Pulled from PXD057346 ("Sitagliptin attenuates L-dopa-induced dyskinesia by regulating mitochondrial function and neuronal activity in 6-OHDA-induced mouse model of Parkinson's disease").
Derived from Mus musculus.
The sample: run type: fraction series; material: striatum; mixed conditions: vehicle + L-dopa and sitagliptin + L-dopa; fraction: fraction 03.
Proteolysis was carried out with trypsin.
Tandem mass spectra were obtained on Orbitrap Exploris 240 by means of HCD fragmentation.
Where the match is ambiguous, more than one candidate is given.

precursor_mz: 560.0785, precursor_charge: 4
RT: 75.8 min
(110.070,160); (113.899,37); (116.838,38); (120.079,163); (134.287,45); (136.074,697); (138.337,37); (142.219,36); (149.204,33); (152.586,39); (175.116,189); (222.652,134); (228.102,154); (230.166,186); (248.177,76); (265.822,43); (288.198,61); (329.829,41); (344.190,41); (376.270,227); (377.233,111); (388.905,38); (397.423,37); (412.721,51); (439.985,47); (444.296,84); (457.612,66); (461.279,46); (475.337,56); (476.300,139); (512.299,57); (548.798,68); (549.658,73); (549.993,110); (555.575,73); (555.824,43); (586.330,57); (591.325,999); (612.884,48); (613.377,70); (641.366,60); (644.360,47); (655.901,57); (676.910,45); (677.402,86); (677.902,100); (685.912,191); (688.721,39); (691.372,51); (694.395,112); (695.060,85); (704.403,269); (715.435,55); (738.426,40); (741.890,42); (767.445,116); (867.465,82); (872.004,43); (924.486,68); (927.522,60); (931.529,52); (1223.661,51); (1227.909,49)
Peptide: [TMT6plex]-FVDLYGAQK[TMT6plex]VVDRLR
Posterior probability: 99%
Competing matches: none found
Mods: a TMT 6/10/11-plex tag on the N-terminus and a TMT 6/10/11-plex tag on K9
Theoretical neutral mass: 2236.3098 Da
Error: -11.1 ppm
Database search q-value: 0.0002
Protein's organism: Mus musculus
Measured neutral mass: 2236.285 Da
Stretches of unproven order: A7-D12
What each peak is:
591.325,b_3
136.074,imm. Y
704.403,b_4
685.912,y_10²⁺
175.116,y_1
230.166,tag ion
120.079,imm. F
476.300,b_2
222.652,y_3²⁺
767.445,y_11²⁺
377.233,b_1
549.993,y_12³⁺ 13C
677.902,y_10-NH3²⁺ 13C
677.402,y_10-NH3²⁺
444.296,y_3
867.465,b_5
555.575,parent-H2O⁴⁺
549.658,y_12³⁺
613.377,y_8-NH3²⁺
924.486,b_6
457.612,y_10³⁺
288.198,y_2
641.366,y_5-NH3
612.884,y_8-H2O²⁺
676.910,y_10-H2O²⁺
555.824,parent-NH3⁴⁺